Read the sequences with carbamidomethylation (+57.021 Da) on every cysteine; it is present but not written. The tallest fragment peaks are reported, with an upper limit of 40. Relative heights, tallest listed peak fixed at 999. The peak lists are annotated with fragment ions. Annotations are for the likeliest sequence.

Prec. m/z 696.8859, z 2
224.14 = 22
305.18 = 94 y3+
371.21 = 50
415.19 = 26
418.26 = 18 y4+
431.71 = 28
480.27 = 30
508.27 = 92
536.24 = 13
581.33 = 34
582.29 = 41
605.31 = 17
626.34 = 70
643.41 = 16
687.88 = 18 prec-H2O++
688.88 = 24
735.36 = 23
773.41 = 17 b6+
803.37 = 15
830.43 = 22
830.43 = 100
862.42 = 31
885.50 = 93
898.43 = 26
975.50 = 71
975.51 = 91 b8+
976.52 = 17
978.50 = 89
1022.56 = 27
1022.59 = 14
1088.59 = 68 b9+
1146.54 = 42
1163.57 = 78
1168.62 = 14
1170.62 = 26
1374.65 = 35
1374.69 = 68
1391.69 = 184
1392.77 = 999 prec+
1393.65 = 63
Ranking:
#1 KQCTRVTTLTGK - 0.90
Modified residues: only the fixed ones | Precursor mass error: +1.3 ppm | Explained intensity: 46% | Bond coverage: 3 of 11 | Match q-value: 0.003 | Source protein: Dual specificity protein phosphatase 19 (Dusp19, Q8K4T5) | Protein positions: 18-29 | Measured neutral mass: 1391.757 Da | Order not shown by the fragments: K1-V6, T10-K12

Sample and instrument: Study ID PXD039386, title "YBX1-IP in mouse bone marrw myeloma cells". The sample comes from Mus musculus. Conditions of this sample: material: bone marrow myeloma cells; treatment: immunoprecipitation with anti-YBX1 antibody; extract: YBX1 immunoprecipitate, in-gel trypsin digest. Proteins were digested with trypsin. Precursors were fragmented using CID; instrument: Q Exactive HF.